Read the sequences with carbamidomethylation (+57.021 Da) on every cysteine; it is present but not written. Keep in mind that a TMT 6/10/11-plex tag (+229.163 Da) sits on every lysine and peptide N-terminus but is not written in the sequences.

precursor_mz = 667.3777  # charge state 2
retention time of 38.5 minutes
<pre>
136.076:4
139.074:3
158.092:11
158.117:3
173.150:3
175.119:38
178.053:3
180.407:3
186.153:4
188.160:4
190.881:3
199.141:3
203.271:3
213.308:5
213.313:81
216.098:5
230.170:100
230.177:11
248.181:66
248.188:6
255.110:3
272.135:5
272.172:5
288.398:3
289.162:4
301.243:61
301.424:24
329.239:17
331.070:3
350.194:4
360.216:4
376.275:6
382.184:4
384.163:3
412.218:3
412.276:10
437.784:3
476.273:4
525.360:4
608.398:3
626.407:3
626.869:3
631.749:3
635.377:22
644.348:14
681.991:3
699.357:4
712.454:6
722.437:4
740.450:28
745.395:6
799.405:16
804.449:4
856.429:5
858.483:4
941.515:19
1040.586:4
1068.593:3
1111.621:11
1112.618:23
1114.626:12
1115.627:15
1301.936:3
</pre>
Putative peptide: VM[Oxidation]LTNIQNR, probability 0.99
Modifications: oxidation on M2
Molecular formula: C53[13C]4H101N16[15N]O17S
Backbone bonds with an ion: 7 of 8
Species: Mus musculus
Precursor neutral mass: 1332.741 Da
Residues the ladder does not order: I6-Q7
Fragment ions: 175.119 y1, 289.162 y2, 644.348 y5, 745.395 y6, 858.483 y7, 329.239 b1, 476.273 b2, 804.449 b5, 158.092 y1-17, 272.135 y2-17, 941.515 y8-64, 412.276 b2-64, 525.360 b3-64, 626.407 b4-64, 740.450 b5-64, 301.243 a1, 635.377 parent-64^2, 230.170 intact tag

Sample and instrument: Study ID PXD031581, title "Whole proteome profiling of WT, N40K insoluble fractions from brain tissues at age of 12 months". The biological source of the sample is Mus musculus. The digesting enzyme was trypsin. Instrument: Q Exactive HF (fragmentation by HCD).